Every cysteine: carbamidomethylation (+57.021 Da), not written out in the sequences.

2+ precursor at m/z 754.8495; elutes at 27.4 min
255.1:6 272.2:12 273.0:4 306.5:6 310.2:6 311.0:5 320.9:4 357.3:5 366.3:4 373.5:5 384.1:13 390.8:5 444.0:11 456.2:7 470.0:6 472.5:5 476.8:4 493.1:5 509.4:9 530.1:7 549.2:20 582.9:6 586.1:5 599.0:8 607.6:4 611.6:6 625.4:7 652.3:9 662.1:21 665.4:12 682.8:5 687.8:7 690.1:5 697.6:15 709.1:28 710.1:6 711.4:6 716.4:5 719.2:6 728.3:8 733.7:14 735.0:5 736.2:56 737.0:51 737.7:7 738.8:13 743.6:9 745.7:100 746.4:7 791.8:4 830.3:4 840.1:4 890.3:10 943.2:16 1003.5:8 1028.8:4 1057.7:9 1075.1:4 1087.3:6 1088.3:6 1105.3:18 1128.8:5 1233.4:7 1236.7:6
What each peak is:
549.2: y5
662.1: y6
890.3: y8
1105.3: y10
1233.4: b12
1087.3: y10-H2O
255.1: b3-H2O
830.3: b8-NH3
943.2: b9-NH3
745.7: precursor-H2O++
Proposed peptide: QGSMSQDLLDASEK
How sure: firm
Competing matches: none in contention
Precursor mass error: +1.3 ppm
Explained intensity: 30%
Cleavages seen: 5 of 13
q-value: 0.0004
Precursor neutral mass: 1507.684 Da
Stretches of unproven order: Q1-M4, S5-Q6, D7-L8, D10-S12, E13-K14

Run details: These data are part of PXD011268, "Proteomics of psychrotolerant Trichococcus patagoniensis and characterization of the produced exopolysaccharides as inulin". organism=Trichococcus patagoniensis. Recorded for this sample: strain: DSM 18806T; material: cells; treatment: growth at 30 °C; extract: French press lysate, in-gel tryptic digest; fraction: gel slice a. Protease: trypsin. Tandem mass spectra were obtained on LTQ Orbitrap by means of CID fragmentation. Low-resolution MS/MS; allow 0.5 m/z on fragment masses.